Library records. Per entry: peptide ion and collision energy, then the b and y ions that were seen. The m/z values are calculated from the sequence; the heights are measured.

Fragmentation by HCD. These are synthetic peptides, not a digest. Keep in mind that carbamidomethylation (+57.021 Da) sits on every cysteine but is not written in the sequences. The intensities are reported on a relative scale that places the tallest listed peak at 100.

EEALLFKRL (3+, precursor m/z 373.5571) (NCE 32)
<peaks>
259.092	1 (b2)
282.187	14 (y4^2)
288.203	8 (y2)
338.729	29 (y5^2)
395.271	12 (y6^2)
416.298	37 (y3)
430.789	9 (y7^2)
495.311	1 (y8^2)
563.366	100 (y4)
676.450	56 (y5)
789.535	6 (y6)
</peaks>

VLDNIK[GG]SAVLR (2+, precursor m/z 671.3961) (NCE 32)
<peaks>
175.119	15 (y1)
213.160	21 (b2)
288.203	14 (y2)
328.187	12 (b3)
387.271	11 (y3)
394.243	3 (y6^2)
442.230	17 (b4)
450.785	12 (y7^2)
458.309	16 (y4)
507.806	9 (y8^2)
545.341	76 (y5)
555.314	9 (b5)
565.320	15 (y9^2)
621.862	13 (y10^2)
787.478	100 (y6)
797.452	7 (b6)
900.562	24 (y7)
955.521	2 (b8)
1014.605	27 (y8)
1054.589	1 (b9)
1129.632	65 (y9)
1242.716	5 (y10)
</peaks>

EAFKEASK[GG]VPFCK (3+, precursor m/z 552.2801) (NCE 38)
<peaks>
147.113	7 (y1)
201.087	7 (b2)
276.136	12 (y4^2)
307.143	64 (y2)
348.155	1 (b3)
454.212	24 (y3)
476.250	5 (b4)
551.265	100 (y4)
605.293	4 (b5)
650.333	14 (y5)
654.342	1 (y10^2)
676.330	6 (b6)
763.362	7 (b7)
979.503	1 (y7)
1005.500	1 (b8)
1179.583	2 (y9)
</peaks>

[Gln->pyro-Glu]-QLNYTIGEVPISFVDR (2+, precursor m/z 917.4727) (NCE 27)
<peaks>
175.119	5 (y1)
225.123	2 (b2)
290.146	4 (y2)
339.166	25 (b3)
389.214	5 (y3)
502.230	17 (b4)
536.283	4 (y4)
603.277	36 (b5)
623.315	12 (y5)
716.361	7 (b6)
748.393	1 (y13^2)
773.383	11 (b7)
833.452	98 (y7)
902.425	6 (b8)
932.520	28 (y8)
1001.494	2 (b9)
1061.563	11 (y9)
1118.584	100 (y10)
1231.668	25 (y11)
1332.716	14 (y12)
</peaks>

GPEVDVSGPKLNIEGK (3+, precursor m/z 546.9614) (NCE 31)
<peaks>
147.113	11 (y1)
155.081	58 (b2)
204.134	55 (y2)
284.124	41 (b3)
333.177	12 (y3)
383.193	5 (b4)
446.261	4 (y4)
449.771	5 (y8^2)
478.282	13 (y9^2)
521.798	33 (y10^2)
560.304	7 (y5)
571.332	35 (y11^2)
628.846	81 (y12^2)
673.388	11 (y6)
678.380	100 (y13^2)
742.901	91 (y14^2)
791.428	2 (y15^2)
801.483	2 (y7)
898.536	12 (y8)
955.557	17 (y9)
1042.589	28 (y10)
1141.658	4 (y11)
1256.684	6 (y12)
</peaks>

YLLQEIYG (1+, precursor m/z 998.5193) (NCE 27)
<peaks>
239.103	11 (y2)
277.155	52 (b2)
352.187	3 (y3)
390.239	24 (b3)
481.229	3 (y4)
518.297	24 (b4)
609.288	5 (y5)
647.340	100 (b5)
722.372	3 (y6)
760.424	36 (b6)
923.487	6 (b7)
</peaks>

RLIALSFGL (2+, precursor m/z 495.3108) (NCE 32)
<peaks>
132.102	47 (y1)
189.123	74 (y2)
270.192	3 (b2)
327.719	4 (b6^2)
336.192	11 (y3)
383.277	7 (b3)
454.314	22 (b4)
567.398	43 (b5)
654.430	100 (b6)
801.498	55 (b7)
858.520	65 (b8)
</peaks>

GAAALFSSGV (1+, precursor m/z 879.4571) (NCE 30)
<peaks>
175.108	10 (y2)
200.103	40 (b3)
262.140	28 (y3)
271.140	100 (b4)
349.172	18 (y4)
384.224	82 (b5)
496.240	30 (y5)
531.293	24 (b6)
609.324	12 (y6)
618.325	11 (b7)
</peaks>

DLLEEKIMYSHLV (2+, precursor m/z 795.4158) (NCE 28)
<peaks>
229.118	44 (b2)
231.170	15 (y2)
342.202	26 (b3)
368.229	22 (y3)
455.261	19 (y4)
471.245	15 (b4)
600.288	15 (b5)
618.325	19 (y5)
624.818	7 (y10^2)
680.334	100 (b11^2)
681.360	26 (y11^2)
728.383	7 (b6)
736.876	67 (b12^2)
737.902	15 (y12^2)
749.365	22 (y6)
841.467	19 (b7)
862.449	19 (y7)
972.507	11 (b8)
990.544	11 (y8)
1119.587	15 (y9)
1135.570	7 (b9)
1222.602	19 (b10)
1248.629	11 (y10)
</peaks>

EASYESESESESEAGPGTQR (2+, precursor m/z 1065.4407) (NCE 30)
<peaks>
175.119	8 (y1)
201.087	18 (b2)
288.119	18 (b3)
303.178	10 (y2)
558.299	63 (y5)
580.225	8 (b5)
615.321	100 (y6)
667.257	7 (b6)
686.358	70 (y7)
796.300	8 (b7)
815.401	23 (y8)
902.433	57 (y9)
1031.475	19 (y10)
1118.507	71 (y11)
1247.550	30 (y12)
1334.582	68 (y13)
1463.625	22 (y14)
1550.656	47 (y15)
</peaks>